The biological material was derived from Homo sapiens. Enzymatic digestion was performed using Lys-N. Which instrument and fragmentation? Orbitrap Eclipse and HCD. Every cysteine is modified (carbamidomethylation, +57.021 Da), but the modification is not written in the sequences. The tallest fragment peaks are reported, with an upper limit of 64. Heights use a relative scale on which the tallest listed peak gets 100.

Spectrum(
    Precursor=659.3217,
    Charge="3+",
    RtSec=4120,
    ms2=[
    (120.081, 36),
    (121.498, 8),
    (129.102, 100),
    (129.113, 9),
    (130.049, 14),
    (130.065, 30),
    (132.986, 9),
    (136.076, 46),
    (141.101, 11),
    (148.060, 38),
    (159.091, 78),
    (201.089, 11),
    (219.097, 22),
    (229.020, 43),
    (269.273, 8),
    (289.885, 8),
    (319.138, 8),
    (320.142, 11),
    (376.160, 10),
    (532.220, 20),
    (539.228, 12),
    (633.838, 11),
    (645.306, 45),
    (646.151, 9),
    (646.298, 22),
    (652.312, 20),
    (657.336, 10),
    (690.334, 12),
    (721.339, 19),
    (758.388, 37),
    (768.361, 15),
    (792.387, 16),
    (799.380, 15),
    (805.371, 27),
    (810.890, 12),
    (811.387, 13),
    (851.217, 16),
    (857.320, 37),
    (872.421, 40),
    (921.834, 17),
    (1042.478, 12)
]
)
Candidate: KCNEIINWLDKNQTAE [99%]
Elemental formula: C84H134N24O29S | Intensity explained: 39% | Cleavages seen: 9 of 15 | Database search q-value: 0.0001 | Protein's organism: Homo sapiens | Observed mass: 1974.943 Da
Fragment ions:
mz,ion
148.060,y1
219.097,y2
320.142,y3
690.334,y6
805.371,y7
532.220,b4
645.306,b5
758.388,b6
872.421,b7
130.049,y1-H2O
201.089,y2-H2O
657.336,y11-H2O++
159.091,W immonium
Likely also present: KTKPSDEEM(+15.99)LFIYGHY, charge 3, m/z 658.65; its peaks: y2 319.138, y3 376.160, y4 539.228, y5 652.312, y6 799.380